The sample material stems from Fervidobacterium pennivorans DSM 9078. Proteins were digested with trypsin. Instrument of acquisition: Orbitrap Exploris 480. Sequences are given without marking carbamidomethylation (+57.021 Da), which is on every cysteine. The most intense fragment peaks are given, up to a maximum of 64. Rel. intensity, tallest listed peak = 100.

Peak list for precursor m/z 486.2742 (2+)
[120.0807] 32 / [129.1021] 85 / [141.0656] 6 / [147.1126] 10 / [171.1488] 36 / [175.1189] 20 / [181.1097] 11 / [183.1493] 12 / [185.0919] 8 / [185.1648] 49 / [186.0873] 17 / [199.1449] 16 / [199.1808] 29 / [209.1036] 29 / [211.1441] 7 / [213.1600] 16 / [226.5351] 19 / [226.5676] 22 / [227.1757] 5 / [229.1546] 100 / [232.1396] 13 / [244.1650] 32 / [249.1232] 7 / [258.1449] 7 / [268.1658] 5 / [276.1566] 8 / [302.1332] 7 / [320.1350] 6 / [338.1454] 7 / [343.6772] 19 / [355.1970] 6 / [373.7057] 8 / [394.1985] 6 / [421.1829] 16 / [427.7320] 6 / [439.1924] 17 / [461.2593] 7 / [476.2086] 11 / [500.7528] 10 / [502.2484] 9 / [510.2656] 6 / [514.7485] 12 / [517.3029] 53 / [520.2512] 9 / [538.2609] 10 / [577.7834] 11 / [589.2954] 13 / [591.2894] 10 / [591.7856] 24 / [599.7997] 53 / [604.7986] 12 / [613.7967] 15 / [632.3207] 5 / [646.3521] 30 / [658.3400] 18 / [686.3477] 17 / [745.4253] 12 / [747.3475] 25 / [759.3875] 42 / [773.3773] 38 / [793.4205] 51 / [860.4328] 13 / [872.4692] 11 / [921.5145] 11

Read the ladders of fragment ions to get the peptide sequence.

The neutral mass of the precursor (m/z 486.2742, 2+) is 970.534 Da.

y series read C-terminus first; origin at water plus a proton (19.018):
y1 147.1126: +128.0948 = K
y2 244.1650: +97.0524 = P
y4 502.2484: +258.0834 = tentatively E + E
y? 658.3400: +156.0916 = possibly R, or G + V (order not shown)
y? 759.3875: +101.0475 = T
y? 872.4692: +113.0817 = L/I
From the final y ion to the full peptide (MH+): 99.07 = V

Sequence with mass gaps: VLT<156.0916><258.0834>PK. Mass does not tell L from I, so L stands for either.

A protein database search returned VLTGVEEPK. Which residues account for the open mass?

GV accounts for the 156.0916 gap (calc. 156.090).
EE accounts for the 258.0834 gap (calc. 258.085).
Total: 970.534 Da calculated, 970.534 Da from the precursor.

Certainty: 99%
Ion assignments:
- 129.1021: y1-H2O
- 147.1126: y1
- 185.1648: a2
- 213.1600: b2
- 244.1650: y2
- 355.1970: y3-H2O
- 427.7320: y8-H2O 2+
- 502.2484: y4
- 658.3400: y6
- 759.3875: y7
- 872.4692: y8
Probable co-eluting peptide: HAETVKFETQLR [z=3] - y1 175.1189, b2 209.1036, b3 338.1454, b4 439.1924, b5 538.2609, y5 646.3521, y6 793.4205, y7 921.5145